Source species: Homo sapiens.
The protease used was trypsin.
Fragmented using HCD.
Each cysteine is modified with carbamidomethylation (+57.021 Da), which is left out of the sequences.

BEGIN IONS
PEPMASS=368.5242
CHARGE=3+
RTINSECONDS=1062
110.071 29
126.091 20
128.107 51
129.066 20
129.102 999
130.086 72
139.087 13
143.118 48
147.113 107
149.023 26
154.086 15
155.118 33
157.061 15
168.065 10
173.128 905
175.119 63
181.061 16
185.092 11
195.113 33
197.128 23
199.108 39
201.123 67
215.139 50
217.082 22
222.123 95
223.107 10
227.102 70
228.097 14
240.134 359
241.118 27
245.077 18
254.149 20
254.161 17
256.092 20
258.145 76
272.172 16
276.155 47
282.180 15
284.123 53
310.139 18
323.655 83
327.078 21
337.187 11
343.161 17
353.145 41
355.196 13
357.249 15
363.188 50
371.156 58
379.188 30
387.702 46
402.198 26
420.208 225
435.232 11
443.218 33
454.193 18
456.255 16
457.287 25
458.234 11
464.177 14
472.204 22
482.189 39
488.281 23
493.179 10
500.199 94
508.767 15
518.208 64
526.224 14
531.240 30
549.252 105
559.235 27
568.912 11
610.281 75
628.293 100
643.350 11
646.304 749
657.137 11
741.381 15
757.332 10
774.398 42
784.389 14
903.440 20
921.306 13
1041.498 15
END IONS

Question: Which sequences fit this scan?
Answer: SLEKPEGSEK 0.99

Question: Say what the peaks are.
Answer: 129.102 -> y1-H2O, 130.086 -> y1-NH3, 147.113 -> y1, 173.128 -> a2, 199.108 -> internal PE-CO, 201.123 -> b2, 217.082 -> internal SE, 227.102 -> internal PE, 258.145 -> y2-H2O, 276.155 -> y2, 284.123 -> internal PEG, 323.655 -> y6²⁺, 337.187 -> internal EKP-H2O, 355.196 -> internal EKP, 363.188 -> y3, 371.156 -> internal PEGS, 379.188 -> y7-NH3²⁺, 387.702 -> y7²⁺, 402.198 -> y4-H2O, 420.208 -> y4, 443.218 -> y8-H2O²⁺, 500.199 -> internal PEGSE, 508.767 -> y9²⁺, 531.240 -> y5-H2O, 549.252 -> y5, 628.293 -> y6-H2O, 646.304 -> y6, 741.381 -> b7, 774.398 -> y7, 903.440 -> y8

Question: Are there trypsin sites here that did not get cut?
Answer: The peptide contains none.